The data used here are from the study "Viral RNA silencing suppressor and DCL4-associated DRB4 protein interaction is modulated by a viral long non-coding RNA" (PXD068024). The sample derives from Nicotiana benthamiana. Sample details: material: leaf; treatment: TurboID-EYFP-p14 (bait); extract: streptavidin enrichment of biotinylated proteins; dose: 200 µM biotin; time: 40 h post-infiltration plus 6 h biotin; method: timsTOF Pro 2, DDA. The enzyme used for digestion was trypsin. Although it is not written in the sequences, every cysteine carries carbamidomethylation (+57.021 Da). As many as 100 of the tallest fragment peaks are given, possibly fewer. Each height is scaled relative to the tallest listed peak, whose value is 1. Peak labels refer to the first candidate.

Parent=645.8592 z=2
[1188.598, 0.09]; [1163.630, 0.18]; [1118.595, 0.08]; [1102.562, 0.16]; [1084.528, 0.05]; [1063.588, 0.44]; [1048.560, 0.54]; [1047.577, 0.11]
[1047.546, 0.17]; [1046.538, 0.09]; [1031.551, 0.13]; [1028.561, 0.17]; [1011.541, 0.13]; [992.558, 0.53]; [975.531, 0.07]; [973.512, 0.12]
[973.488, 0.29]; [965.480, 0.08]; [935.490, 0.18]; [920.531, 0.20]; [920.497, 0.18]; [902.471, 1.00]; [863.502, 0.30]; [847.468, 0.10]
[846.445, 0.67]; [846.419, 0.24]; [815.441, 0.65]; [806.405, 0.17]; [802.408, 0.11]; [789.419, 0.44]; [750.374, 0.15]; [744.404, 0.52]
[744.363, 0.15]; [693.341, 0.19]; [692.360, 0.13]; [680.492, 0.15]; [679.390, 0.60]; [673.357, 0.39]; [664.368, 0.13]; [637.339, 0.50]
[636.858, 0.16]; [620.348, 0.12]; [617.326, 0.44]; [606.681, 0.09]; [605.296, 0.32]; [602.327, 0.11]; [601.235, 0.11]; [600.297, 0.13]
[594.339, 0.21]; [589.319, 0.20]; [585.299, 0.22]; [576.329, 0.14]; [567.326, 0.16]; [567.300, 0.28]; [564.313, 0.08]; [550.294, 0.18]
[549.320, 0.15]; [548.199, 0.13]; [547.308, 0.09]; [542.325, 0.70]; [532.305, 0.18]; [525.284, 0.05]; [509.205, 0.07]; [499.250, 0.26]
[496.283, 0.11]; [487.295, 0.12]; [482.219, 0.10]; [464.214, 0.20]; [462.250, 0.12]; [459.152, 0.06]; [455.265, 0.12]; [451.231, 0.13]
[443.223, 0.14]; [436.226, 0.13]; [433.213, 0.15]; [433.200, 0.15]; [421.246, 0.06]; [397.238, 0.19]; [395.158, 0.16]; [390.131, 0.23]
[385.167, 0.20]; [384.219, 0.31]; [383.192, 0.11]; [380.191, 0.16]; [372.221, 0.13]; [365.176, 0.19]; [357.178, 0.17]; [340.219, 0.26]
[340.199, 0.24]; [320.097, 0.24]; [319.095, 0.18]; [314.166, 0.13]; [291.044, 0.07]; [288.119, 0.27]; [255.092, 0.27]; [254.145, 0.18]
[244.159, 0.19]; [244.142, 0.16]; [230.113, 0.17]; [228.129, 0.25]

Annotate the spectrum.
y6^2+ 340.199, y3 372.221, internal HGLQ 436.226, internal EAIH 451.231, b5-17 482.219, b5 499.250, y10^2+ 532.305, y5 542.325, y11^2+ 589.319, precursor-18^2+ 636.858, precursor-17^2+ 637.339, y6 679.390, b8 806.405, y8 863.502, b9-17 902.471, y9-17 975.531, y9 992.558, b10 1047.546, y10 1063.588

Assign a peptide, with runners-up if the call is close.
INAEAIHGLQPK
Certainty: 99%

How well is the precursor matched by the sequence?
The error is -4.1 ppm, given a calculated m/z of 645.8619.